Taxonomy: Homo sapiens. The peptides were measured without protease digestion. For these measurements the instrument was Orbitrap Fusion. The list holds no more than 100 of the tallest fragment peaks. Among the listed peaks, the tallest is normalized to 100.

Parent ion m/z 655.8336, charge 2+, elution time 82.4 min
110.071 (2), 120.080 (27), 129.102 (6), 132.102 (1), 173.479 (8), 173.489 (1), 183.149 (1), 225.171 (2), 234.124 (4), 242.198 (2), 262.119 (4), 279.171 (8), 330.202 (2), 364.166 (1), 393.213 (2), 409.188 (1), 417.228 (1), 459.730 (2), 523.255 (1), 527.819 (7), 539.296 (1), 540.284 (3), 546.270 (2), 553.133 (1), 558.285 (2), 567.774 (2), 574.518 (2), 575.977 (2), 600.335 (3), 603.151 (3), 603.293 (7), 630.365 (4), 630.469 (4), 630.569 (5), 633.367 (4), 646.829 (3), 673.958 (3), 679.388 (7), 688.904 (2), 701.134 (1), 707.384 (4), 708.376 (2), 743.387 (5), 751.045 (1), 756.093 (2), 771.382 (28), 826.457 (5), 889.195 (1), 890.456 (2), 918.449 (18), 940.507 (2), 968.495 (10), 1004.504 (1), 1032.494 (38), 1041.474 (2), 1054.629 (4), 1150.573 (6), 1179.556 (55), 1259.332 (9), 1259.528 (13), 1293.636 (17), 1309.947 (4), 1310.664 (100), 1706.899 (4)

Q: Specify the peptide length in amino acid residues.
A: It contains 11 residues.

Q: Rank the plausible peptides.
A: RIM[+15.9949]EGPAFNFL (99%)

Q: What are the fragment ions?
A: 120.080 [Imm-F], 132.102 [y1], 234.124 [FN-CO internal], 242.198 [a2], 262.119 [FN internal], 279.171 [y2], 393.213 [y3], 409.188 [FNF internal], 417.228 [b3], 459.730 [b8++], 523.255 [y4-NH3], 539.296 [b5-CH4SO], 540.284 [y4], 546.270 [b4], 603.293 [b5], 646.829 [precursor-H2O++], 707.384 [b7-CH4SO], 708.376 [y6], 743.387 [a7], 771.382 [b7], 890.456 [a8], 918.449 [b8], 968.495 [b9-CH4SO], 1004.504 [a9], 1032.494 [b9], 1041.474 [y9], 1179.556 [b10], 1310.664 [precursor]

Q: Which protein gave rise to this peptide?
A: Pyruvate dehydrogenase E1 component subunit beta, mitochondrial (PDHB, P11177), residues 308 to 318.

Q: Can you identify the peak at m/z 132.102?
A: The peak at m/z 132.102 is y1: the last residue (L), charge 1+.

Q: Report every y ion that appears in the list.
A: y1, y2, y3, y4, y6 and y9.

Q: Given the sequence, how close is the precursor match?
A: m/z (calc) = 655.8317; error = +2.9 ppm.